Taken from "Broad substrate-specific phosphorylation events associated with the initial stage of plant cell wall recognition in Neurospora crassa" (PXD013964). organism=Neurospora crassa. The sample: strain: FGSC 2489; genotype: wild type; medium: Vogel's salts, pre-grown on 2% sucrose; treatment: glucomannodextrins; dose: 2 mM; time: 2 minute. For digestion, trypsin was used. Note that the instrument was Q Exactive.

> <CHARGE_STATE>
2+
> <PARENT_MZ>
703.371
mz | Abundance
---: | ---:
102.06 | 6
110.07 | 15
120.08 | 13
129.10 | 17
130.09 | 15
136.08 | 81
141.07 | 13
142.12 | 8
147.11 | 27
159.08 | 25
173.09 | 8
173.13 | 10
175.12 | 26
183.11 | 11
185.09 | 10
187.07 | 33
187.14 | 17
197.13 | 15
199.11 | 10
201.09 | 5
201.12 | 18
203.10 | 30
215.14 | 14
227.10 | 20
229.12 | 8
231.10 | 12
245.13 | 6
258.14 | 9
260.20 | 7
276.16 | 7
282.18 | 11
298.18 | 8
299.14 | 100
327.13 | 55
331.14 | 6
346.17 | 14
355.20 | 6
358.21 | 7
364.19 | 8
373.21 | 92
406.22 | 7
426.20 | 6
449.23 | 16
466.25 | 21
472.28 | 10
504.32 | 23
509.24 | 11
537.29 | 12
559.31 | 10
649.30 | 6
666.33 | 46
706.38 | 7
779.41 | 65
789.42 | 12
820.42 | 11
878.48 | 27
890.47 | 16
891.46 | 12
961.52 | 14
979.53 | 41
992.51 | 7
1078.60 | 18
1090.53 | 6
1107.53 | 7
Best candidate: ITTEATGNNPFLK (90%)
PTMs: none
Elemental formula: C62H100N16O21
Theoretical neutral mass: 1404.7249 Da
Bonds covered: 7 of 12
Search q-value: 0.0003
Protein: EH domain binding protein epsin 2 (NCU04783, Q7S626)
Protein positions: 515-527
Organism: Neurospora crassa
Residues whose order the peaks leave open: I1-T2, T3-E4, G7-N9, P10-F11
Annotation: y1 (147.11), y2 (260.20), y4 (504.32), y7 (789.42), y8 (890.47), y9 (961.52), b2 (215.14), y1-H2O (129.10), y1-NH3 (130.09), b2-H2O (197.13), b3-H2O (298.18), a2 (187.14), imm. E (102.06), imm. F (120.08)